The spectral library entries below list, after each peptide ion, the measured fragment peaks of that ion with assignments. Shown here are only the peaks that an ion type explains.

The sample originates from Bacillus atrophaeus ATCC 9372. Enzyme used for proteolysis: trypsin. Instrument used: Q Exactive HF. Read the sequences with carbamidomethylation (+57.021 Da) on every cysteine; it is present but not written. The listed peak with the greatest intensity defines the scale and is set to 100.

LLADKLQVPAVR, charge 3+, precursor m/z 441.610
175.118 24 y1
199.180 100 a2
221.641 10 y4++
227.175 62 b2
228.135 14 internal-QV
244.129 9 internal-DK
315.163 9 internal-ADK
341.217 50 internal-LQV
425.246 10 y4-NH3
428.249 18 internal-LADK
455.794 17 y8++
513.306 10 y9++
513.806 11 y9++ iso1
523.322 10 b5-H2O
548.828 17 y10++
605.364 16 y11++
669.403 74 y6
782.487 47 b7
Posterior probability: 0.99

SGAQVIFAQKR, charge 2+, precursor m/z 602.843
84.081 6 K-NH3 immonium
101.071 10 Q immonium
145.060 12 b2
175.119 14 y1
200.103 15 internal-AQ
216.097 20 b3
303.213 5 y2
344.155 35 b4
415.230 9 a5
426.200 11 b5-NH3
431.269 10 y3
443.227 17 b5
486.786 9 y8-NH3++
495.297 6 y8++
502.309 19 y4
559.323 5 y10++
649.376 63 y5
745.426 5 y6-NH3
762.461 100 y6
861.527 42 y7
989.588 11 y8
Posterior probability: 0.99

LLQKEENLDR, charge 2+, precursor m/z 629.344
101.071 57 Q immonium
175.118 62 y1
199.180 78 a2
227.175 31 b2
452.231 23 y7++
507.253 58 y8-H2O++
507.748 73 y8-NH3++
517.272 21 y4
572.801 42 y9++
620.834 15 precursor-NH3++
646.310 32 y5
775.359 83 y6
903.450 100 y7
1031.512 52 y8
Posterior probability: 0.99

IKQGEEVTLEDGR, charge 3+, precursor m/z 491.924
175.118 39 y1
232.139 79 y2
347.165 49 y3
476.210 100 y4
589.293 87 y5
685.355 23 b6
690.345 92 y6
867.459 28 b8-H2O
Posterior probability: 0.99